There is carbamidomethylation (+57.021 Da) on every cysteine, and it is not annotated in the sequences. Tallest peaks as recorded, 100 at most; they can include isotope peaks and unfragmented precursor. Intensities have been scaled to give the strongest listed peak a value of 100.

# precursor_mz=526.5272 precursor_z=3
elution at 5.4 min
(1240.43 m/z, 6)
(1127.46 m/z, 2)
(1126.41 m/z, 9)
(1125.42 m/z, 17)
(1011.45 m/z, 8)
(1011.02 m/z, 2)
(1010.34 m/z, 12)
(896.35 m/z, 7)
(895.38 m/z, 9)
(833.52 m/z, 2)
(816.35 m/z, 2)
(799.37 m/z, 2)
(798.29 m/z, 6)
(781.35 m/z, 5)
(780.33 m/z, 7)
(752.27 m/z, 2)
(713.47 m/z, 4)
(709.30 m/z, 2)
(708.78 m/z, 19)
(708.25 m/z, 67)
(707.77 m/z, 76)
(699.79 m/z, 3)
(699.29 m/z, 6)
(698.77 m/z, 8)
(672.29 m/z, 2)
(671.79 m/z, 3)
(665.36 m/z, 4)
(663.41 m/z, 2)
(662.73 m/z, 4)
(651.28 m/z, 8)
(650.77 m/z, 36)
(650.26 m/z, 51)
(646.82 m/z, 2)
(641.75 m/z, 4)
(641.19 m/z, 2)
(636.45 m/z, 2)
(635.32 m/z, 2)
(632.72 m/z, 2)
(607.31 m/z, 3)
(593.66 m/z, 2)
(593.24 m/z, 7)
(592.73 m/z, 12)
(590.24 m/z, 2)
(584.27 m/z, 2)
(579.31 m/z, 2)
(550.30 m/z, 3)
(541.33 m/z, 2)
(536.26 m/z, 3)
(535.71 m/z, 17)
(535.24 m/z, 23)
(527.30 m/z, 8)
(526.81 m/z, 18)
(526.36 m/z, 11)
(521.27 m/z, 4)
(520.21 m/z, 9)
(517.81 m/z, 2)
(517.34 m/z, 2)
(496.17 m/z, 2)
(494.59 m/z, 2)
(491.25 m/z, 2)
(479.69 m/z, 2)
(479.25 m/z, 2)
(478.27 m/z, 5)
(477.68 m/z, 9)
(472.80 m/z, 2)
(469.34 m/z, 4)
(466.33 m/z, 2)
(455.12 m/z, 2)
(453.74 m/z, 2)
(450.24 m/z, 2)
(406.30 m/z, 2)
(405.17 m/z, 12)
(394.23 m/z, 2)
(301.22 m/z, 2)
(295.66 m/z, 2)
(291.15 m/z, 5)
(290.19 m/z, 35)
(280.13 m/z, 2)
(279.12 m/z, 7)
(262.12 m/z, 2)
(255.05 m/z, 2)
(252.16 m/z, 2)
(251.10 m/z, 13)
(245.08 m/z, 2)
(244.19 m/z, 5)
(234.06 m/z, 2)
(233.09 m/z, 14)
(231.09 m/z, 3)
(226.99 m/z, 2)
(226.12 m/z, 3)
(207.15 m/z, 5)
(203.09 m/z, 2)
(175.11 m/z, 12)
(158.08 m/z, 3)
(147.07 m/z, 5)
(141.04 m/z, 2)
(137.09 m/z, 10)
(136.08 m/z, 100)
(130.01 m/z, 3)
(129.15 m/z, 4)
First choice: YDDDDRYDDDDR (firm)
Molecular formula: C62H84N18O31 | Precursor error: +3.0 ppm | Matched intensity: 46% | Cleavages seen: 11 of 11 | From protein: Periplasmic ligand-binding sensor protein (Nmar_0363, A9A475) | Measured neutral mass: 1576.560 Da
Annotated peaks: Y immonium = 136.08, y1-17 = 158.08, y1 = 175.11, a2 = 251.10, b2 = 279.12, y2 = 290.19, b3 = 394.23, y3 = 405.17, y3 M+1 = 406.30, y7^2+ = 477.68, y4 = 520.21, y4 M+1 = 521.27, y8^2+ = 535.24, y9^2+ = 592.73, y5 = 635.32, y10^2+ = 650.26, y11^2+ = 707.77, b6 = 780.33, y6 = 798.29, y6 M+1 = 799.37

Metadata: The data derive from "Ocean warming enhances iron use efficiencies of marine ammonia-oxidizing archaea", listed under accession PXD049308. Biological source: Nitrosopumilus maritimus SCM1. The proteins were cleaved with trypsin. Measurements were performed with Orbitrap Fusion as the instrument. Fragment masses are of low resolution, good to about 0.5 m/z.